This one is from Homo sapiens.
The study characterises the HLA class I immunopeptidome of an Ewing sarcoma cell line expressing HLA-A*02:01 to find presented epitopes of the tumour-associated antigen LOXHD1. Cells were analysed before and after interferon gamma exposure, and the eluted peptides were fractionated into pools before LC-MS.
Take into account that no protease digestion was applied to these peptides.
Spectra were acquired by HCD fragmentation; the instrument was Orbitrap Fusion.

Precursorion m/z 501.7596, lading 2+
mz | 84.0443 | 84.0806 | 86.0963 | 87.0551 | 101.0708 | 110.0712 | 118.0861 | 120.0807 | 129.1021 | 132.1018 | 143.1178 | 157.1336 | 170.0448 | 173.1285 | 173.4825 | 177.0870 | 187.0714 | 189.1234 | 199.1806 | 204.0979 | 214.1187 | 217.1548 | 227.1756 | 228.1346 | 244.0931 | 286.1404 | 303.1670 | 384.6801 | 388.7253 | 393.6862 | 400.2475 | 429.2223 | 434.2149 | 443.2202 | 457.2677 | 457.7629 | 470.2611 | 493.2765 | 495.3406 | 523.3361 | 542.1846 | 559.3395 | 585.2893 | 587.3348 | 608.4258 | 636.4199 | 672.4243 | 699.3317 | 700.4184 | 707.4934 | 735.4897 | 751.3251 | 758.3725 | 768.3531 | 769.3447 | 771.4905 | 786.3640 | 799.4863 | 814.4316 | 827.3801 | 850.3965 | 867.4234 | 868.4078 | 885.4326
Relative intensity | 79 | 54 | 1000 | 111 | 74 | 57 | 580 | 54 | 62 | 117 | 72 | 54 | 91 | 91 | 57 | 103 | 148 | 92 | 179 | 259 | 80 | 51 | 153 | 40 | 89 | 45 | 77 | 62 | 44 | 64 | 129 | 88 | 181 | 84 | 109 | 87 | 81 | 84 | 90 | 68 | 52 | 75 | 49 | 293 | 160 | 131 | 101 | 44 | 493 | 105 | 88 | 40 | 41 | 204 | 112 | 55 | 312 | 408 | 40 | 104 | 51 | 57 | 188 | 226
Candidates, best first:
1) ILNEDNSVV (almost certain)
PTMs: none; Molecular formula: C42H71N11O17; Calculated monoisotopic mass: 1001.5029 Da; Explained intensity: 41%; Bond coverage: 6 of 8; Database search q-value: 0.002; Protein's organism: Homo sapiens; Measured neutral mass: 1001.505 Da; Order not fixed by the main ion series: N3-E4
Ions assigned: immonium L/I = 86.0963; y1 = 118.0861; b7 = 786.3640; b8 = 885.4326; b7-H2O = 768.3531; b8-NH3 = 868.4078; a2 = 199.1806; b2 = 227.1756; b7-NH3 = 769.3447; immonium N = 87.0551; b4 = 470.2611; immonium E-H2O = 84.0443; b8-H2O = 867.4234; y2 = 217.1548; b5 = 585.2893; b6 = 699.3317; a7 = 758.3725
Likely co-fragmented peptide: RM[Oxidation]GLIIVNA [z=2] - y2 = 204.0979; y3 = 303.1670; b5 = 587.3348; b6 = 700.4184; b7 = 799.4863